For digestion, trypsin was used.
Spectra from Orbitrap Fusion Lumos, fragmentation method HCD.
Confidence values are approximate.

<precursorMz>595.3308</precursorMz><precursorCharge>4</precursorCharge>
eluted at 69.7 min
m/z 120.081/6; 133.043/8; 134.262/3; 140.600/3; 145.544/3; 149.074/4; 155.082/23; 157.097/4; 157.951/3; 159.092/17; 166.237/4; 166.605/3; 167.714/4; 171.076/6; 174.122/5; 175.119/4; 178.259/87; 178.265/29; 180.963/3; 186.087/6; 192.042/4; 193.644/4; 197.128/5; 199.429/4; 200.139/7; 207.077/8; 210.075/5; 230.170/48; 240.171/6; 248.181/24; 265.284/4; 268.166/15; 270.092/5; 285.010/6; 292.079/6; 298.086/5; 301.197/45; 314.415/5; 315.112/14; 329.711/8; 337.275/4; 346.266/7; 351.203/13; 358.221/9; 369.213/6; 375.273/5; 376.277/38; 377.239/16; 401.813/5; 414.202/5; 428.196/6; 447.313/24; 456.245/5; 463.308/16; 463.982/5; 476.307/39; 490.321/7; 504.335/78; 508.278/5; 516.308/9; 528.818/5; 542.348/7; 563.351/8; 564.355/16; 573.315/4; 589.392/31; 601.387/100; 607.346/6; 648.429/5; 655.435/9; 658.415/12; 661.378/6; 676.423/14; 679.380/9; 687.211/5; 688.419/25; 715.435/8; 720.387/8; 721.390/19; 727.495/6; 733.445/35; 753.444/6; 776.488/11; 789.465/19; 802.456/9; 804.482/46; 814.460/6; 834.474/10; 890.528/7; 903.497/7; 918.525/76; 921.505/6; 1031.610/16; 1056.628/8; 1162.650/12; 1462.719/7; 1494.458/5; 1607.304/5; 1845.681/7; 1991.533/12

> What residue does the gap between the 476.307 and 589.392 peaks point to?
The separation is 113.085, consistent with leucine or isoleucine (L/I) at residue mass 113.084.

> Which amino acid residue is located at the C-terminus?
Lysine, written K.

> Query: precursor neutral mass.
2377.294 Da, which is the difference m/z − 1.00728 multiplied by 4.

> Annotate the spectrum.
376.277: y_1 +K[TMT6plex]; 447.313: y_2 +A; 504.335: y_3 +G; 601.387: y_4 +P; 301.197: y_4(2+); 688.419: y_5 +S; 789.465: y_6 +T; 1056.628: y_9 +PGL; 528.818: y_9(2+); 377.239: b_1 +[TMT6plex]-F; 476.307: b_2 +V; 589.392: b_3 +L; 676.423: b_4 +S; 733.445: b_5 +G; 804.482: b_6 +A; 918.525: b_7 +N; 1031.610: b_8 +I; 1162.650: b_9 +M; 658.415: b_4-18; 715.435: b_5-18; 648.429: a_4; 776.488: a_6; 890.528: a_7; 155.082: int PG; 186.087: int AN; 268.166: int PGL; 292.079: int MC[Carbamidomethyl]; 315.112: int C[Carbamidomethyl]PG; 369.213: int PGLT; 428.196: int C[Carbamidomethyl]PGL; 456.245: int PGLTS; 120.081: imm. F; 133.043: imm. C(cam); 230.170: intact tag

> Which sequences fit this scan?
[TMT6plex]-FVLSGANIMC[Carbamidomethyl]PGLTSPGAK[TMT6plex] (0.99)
Looks chimeric with: [TMT6plex]-MFVGGLSWDTSK[TMT6plex]/3 at m/z 595.99, with 463.308: y_2; 508.278: b_2; 564.355: y_3; 607.346: b_3; 679.380: y_4; 721.390: b_5; 834.474: b_6; 921.505: b_7